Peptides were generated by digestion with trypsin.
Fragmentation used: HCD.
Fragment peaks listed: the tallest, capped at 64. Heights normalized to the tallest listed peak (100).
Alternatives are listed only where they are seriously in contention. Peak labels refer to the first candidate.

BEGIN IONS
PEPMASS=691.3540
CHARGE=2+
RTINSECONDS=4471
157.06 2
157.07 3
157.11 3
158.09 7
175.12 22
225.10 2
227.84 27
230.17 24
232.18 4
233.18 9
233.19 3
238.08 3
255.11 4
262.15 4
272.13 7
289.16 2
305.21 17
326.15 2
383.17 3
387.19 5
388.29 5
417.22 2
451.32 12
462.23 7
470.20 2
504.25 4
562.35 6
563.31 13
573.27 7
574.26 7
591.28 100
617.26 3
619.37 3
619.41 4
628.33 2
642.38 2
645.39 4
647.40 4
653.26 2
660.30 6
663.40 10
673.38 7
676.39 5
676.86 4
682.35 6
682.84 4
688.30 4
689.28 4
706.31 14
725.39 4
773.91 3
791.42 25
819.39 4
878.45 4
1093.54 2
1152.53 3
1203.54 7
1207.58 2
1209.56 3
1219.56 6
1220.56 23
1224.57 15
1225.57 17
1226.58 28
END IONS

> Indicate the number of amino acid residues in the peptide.
A total of 11 residues.

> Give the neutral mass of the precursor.
With 1.00728 as the proton mass, (m/z − 1.00728) × 2 = 1380.693 Da.

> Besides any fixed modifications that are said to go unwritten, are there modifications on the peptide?
Affirmative: a TMTpro tag on the N-terminus and deamidation on N5.

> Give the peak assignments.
[(175.12, "y1 +R"), (289.16, "y2 +N"), (417.22, "y4 +GA"), (504.25, "y5 +S"), (591.28, "y6 +S"), (706.31, "y7 +N(+0.98)"), (819.39, "y8 +L"), (563.31, "b3 +(+304.21)-GSN"), (676.39, "b4 +L"), (791.42, "b5 +N(+0.98)"), (878.45, "b6 +S"), (1093.54, "b9 +SGA"), (1207.58, "b10 +N"), (157.11, "y1-H2O"), (158.09, "y1-NH3"), (272.13, "y2-NH3"), (573.27, "y6-H2O"), (574.26, "y6-NH3"), (688.30, "y7-H2O"), (689.28, "y7-NH3"), (682.35, "precursor-H2O^2"), (682.84, "precursor-NH3^2"), (305.21, "tag ion")]

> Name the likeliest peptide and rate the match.
(+304.21)-GSNLN(+0.98)SSGANR (prob. 0.99)

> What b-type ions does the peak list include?
b3, b4, b5, b6, b9 and b10.

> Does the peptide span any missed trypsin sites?
No missed sites.